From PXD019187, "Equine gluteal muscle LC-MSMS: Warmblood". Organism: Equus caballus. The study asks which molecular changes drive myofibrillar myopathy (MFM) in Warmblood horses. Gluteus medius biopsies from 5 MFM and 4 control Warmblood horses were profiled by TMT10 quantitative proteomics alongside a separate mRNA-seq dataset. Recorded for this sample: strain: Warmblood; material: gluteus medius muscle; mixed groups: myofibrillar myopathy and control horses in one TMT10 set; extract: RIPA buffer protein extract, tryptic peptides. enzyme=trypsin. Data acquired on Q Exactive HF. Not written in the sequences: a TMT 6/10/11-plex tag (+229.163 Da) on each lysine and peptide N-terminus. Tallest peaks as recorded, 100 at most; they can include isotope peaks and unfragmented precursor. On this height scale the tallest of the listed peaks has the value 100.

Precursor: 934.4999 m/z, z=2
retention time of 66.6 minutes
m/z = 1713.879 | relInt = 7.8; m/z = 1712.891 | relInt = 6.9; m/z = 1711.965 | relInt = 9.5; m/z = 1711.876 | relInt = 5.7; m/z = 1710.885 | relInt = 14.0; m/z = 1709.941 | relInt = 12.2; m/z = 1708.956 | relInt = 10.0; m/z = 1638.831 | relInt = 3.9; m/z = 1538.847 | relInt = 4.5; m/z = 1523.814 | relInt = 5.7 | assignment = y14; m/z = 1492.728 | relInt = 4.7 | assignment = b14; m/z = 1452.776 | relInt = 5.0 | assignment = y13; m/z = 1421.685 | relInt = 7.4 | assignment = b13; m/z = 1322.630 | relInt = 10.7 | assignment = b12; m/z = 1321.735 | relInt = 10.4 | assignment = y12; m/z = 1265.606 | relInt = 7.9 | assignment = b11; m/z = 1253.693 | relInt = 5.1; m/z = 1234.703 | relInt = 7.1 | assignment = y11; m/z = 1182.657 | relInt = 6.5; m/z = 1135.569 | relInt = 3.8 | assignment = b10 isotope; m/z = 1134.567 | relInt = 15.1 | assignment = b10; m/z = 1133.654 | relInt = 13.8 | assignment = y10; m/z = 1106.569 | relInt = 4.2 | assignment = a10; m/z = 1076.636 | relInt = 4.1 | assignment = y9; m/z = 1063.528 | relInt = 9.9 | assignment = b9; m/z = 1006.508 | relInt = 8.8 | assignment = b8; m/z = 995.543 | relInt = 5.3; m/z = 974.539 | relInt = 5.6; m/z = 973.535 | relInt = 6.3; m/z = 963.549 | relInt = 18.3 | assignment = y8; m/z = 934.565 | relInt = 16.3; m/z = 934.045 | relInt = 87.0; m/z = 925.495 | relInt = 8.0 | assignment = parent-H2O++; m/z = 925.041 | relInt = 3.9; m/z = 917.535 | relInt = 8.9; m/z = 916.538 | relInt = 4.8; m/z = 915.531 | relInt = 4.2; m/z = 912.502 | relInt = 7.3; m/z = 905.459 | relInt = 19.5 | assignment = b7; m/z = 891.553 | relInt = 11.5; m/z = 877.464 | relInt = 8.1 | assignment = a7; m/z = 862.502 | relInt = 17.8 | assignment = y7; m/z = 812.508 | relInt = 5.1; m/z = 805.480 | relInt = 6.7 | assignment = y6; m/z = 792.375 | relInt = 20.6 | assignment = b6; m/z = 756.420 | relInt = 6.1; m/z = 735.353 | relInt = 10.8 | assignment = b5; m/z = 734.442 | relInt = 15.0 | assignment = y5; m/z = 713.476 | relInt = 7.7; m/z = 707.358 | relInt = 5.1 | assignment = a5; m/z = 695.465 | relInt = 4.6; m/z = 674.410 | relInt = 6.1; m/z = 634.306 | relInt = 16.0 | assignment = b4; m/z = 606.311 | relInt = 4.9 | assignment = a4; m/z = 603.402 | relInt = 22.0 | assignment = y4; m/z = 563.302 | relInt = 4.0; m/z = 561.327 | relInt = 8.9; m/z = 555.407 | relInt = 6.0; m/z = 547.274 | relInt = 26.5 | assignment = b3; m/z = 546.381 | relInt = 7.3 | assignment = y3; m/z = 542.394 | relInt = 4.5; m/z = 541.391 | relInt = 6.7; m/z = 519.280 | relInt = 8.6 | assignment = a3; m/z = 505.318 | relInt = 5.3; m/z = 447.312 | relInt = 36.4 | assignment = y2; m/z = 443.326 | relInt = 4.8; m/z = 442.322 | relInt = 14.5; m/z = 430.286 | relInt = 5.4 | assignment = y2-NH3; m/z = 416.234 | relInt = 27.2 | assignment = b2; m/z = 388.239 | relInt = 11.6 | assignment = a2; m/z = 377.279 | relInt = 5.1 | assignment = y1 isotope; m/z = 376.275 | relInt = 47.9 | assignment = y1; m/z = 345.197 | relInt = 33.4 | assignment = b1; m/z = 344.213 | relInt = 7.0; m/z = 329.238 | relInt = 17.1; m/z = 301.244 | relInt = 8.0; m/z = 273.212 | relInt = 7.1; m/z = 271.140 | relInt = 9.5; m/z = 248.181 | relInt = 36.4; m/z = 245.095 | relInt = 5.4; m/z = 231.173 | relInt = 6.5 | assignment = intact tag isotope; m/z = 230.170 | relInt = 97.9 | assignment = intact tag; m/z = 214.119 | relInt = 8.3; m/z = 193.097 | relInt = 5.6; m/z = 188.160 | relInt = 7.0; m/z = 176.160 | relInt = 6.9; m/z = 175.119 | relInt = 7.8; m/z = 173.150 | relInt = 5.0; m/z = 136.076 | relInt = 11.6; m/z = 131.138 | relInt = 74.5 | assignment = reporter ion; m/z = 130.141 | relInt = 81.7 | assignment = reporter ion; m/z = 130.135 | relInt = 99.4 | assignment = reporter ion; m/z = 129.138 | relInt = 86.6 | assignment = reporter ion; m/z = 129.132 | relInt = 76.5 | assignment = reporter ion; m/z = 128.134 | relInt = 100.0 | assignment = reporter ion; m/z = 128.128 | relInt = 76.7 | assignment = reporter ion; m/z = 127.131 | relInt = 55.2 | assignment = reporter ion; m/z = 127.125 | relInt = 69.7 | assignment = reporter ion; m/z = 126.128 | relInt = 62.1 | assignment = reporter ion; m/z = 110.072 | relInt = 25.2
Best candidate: DAMSTGLTGAMGVAK
Confidence: 99%
Modified residues: only the fixed ones
Mass error: -5.2 ppm
Explained intensity: 74%
Source protein: Perilipin-4 (PLIN4, A0A3Q2LFC7)
Taxon: Equus caballus
Observed mass: 1866.985 Da
Order not fixed by the main ion series: none